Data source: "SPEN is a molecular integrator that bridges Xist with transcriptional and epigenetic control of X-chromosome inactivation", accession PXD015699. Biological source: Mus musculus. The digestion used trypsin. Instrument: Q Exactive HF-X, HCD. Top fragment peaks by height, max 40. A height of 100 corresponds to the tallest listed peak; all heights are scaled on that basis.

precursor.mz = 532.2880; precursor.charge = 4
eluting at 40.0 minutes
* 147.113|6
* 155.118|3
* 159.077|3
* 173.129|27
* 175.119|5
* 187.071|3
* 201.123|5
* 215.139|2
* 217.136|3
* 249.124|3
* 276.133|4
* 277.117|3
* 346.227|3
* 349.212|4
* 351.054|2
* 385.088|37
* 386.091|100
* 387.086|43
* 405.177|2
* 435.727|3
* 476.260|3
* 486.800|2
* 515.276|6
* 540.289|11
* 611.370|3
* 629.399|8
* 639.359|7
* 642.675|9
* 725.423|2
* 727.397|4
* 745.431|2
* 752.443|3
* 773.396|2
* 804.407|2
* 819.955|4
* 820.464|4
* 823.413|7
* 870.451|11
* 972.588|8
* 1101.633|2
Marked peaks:
147.11 → y1
173.13 → a2
201.12 → b2
642.68 → y17^3+
727.40 → y12^2+
819.96 → y14^2+
Likeliest peptide: TVDATGKEVELTHRMPTLK
Estimated confidence: highly likely
Modifications: none; Calculated monoisotopic mass: 2125.1201 Da; Precursor mass error: +1.3 ppm; Bond coverage: 4 of 18; Source protein: U4/U6 small nuclear ribonucleoprotein Prp3 (Prpf3, Q922U1); Residues: 264-282; Precursor neutral mass: 2125.123 Da